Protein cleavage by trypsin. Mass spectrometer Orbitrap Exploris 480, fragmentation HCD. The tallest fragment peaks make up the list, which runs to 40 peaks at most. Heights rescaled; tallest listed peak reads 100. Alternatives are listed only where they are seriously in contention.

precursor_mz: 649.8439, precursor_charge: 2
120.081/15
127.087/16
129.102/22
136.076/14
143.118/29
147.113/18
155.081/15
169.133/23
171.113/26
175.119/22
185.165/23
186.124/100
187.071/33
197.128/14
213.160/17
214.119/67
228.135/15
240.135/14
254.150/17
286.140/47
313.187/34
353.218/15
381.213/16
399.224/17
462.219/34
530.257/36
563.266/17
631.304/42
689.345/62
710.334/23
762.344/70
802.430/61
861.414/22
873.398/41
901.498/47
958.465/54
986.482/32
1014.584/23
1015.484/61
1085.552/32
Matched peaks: 143.12 a2, 171.11 b2, 175.12 y1, 254.15 internal GPV, 530.26 y4, 631.30 y5, 762.34 y6, 861.41 y7, 958.47 y8, 1015.48 y9
Proposed peptide: GLLGPVMTPEER [99%]
PTMs: none | Molecular formula: C56H95N15O18S | Error: +2.5 ppm | Backbone bonds with an ion: 8 of 11 | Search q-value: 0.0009 | Measured neutral mass: 1297.673 Da
Probably co-isolated: EGVIVLGAVADEK (2+), giving 147.11 y1, 187.07 b2, 286.14 b3, 399.22 b4, 462.22 y4, 689.35 y7, 802.43 y8, 901.50 y9, 1014.58 y10